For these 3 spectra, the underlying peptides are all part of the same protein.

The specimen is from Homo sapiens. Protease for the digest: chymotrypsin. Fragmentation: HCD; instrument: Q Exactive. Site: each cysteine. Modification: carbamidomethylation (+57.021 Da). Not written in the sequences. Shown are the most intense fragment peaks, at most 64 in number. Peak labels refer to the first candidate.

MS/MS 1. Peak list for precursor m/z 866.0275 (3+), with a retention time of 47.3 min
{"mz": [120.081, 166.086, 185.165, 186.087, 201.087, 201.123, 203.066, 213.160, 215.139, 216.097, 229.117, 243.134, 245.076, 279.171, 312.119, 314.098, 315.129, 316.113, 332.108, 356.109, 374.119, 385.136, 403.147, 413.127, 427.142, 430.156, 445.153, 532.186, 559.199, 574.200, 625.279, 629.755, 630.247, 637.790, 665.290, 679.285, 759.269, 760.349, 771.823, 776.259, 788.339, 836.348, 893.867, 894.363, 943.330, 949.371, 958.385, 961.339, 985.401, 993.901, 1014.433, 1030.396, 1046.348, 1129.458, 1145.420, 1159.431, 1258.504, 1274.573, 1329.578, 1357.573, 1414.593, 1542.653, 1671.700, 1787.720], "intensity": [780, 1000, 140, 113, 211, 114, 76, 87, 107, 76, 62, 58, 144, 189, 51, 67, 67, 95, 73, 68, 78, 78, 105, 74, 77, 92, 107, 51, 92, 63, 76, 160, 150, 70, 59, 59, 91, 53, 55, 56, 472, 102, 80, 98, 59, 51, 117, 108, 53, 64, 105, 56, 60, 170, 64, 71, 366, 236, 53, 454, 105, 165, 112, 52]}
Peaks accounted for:
166.09: y1 +F
279.17: y2 +I
213.16: b2 +VL
625.28: b5 +DCH
788.34: b6 +Y
1014.43: b8 +PE
1129.46: b9 +D
1258.50: b10 +E
629.76: b10++
1357.57: b11 +V
679.29: b11++
1414.59: b12 +G
1542.65: b13 +Q
771.82: b13++
1671.70: b14 +E
836.35: b14++
893.87: b15++ +D
958.39: b16++ +E
993.90: b17++ +A
185.17: a2
760.35: a6
1329.58: a11
186.09: int GQ
201.09: int EA
201.12: int LD-CO
203.07: int SD
229.12: int LD
245.08: int ED
314.10: int ESD-H2O
315.13: int GQE
316.11: int DEA
332.11: int ESD
356.11: int EDE-H2O
374.12: int EDE
403.15: int AESD
430.16: int GQED
445.15: int EDEA
120.08: immonium F
894.36: b15++ isotope
Suggested sequence: VLDCHYPEDEVGQEDEAESDIF [0.99]

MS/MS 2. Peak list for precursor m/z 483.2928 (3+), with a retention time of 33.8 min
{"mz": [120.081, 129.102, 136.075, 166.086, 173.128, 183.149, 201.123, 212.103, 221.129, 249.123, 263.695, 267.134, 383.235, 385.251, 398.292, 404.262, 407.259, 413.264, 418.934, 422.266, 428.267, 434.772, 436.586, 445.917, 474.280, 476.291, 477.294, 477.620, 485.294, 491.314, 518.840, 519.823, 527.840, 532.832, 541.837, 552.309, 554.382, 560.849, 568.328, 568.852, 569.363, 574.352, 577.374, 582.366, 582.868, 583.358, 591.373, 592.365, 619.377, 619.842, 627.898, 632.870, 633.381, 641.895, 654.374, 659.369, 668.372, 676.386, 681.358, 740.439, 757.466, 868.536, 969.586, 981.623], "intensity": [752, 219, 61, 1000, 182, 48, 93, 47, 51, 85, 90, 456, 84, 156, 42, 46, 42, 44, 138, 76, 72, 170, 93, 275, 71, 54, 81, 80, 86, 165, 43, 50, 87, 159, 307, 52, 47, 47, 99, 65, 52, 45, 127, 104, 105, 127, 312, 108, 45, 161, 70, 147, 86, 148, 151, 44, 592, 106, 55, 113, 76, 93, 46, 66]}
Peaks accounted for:
166.09: y1 +F
267.13: y2 +T
554.38: b5
740.44: b7 +GE
868.54: b8 +K
434.77: b8++
981.62: b9 +I
491.31: b9++
541.84: b10++ +T
591.37: b11++ +V
641.90: b12++ +T
249.12: y2-H2O
120.08: b2-NH3++
532.83: b10-H2O++
582.37: b11-H2O++
633.38: b12-NH3++
477.29: parent-H2O+++
477.62: parent-NH3+++
173.13: int TV-CO
201.12: int TV
582.87: b11-H2O++ isotope
Suggested sequence: VRKVAGEKITVTF [0.99]

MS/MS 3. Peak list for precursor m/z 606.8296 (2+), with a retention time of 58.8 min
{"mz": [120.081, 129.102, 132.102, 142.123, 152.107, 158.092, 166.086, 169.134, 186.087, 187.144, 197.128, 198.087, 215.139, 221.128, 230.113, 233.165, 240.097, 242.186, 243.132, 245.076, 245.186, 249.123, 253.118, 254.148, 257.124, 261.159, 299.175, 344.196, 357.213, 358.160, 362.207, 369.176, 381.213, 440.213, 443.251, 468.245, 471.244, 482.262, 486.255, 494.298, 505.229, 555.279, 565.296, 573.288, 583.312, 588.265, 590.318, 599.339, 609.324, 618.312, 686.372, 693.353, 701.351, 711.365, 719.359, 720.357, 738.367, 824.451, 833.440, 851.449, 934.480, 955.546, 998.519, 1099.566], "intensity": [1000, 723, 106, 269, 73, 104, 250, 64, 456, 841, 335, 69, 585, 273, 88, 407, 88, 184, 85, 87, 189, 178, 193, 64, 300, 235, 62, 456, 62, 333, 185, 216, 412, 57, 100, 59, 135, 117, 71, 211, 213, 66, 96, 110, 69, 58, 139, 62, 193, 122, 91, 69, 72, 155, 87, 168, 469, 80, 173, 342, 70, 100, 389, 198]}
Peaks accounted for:
166.09: y1 +F
253.12: y2 +S
381.21: y3 +K
494.30: y4 +L
609.32: y5 +D
738.37: y6 +E
851.45: y7 +L
998.52: y8 +F
1099.57: y9 +T
215.14: b2 +IT
362.21: b3 +F
719.36: b6 +LED
720.36: y6-H2O
833.44: y7-H2O
197.13: b2-H2O
344.20: b3-H2O
701.35: b6-H2O
187.14: a2
221.13: int TF-CO
233.17: int FL-CO
242.19: int LK
243.13: int LE
245.08: int ED
249.12: int TF
261.16: int FL
357.21: int DLK
358.16: int LED
471.24: int LEDL
486.26: int EDLK
505.23: int FLED
120.08: immonium F
Suggested sequence: ITFLEDLKSF [0.99]

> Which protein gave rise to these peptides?
Complement component 1 Q subcomponent-binding protein, mitochondrial (C1QBP, Q07021).

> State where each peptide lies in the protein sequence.
VRKVAGEKITVTF (121-133), VLDCHYPEDEVGQEDEAESDIF (183-204), ITFLEDLKSF (269-278).

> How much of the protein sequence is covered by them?
The peptides cover 45 of the 282 residues, i.e. 16%.